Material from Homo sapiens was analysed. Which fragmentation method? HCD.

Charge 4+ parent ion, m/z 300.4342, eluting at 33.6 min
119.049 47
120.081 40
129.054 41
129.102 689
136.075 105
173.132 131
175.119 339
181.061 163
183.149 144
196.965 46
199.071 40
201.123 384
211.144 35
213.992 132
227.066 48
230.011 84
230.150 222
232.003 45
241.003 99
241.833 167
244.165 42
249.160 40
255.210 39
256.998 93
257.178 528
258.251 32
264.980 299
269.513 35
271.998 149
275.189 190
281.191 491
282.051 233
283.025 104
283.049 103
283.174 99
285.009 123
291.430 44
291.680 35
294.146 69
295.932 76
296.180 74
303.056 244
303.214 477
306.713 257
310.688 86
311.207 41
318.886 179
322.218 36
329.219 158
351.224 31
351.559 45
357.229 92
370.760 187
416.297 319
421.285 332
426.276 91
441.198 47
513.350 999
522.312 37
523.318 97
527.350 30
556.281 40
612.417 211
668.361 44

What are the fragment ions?
175.119 (y1), 303.214 (y2), 416.297 (y3), 513.350 (y4), 257.178 (y4++), 612.417 (y5), 306.713 (y5++), 370.760 (y6++), 421.285 (y7++), 281.191 (y7+++), 211.144 (y7++++), 318.886 (y8+++), 357.229 (y9+++), 227.066 (b2-H2O), 441.198 (b4-H2O), 668.361 (b6-H2O), 295.932 (precursor-H2O++++), 296.180 (precursor-NH3++++), 230.150 (internal-TK), 311.207 (internal-TKV-H2O), 329.219 (internal-TKV)

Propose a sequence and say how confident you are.
#1 EDLTKVPLKR, probability 99%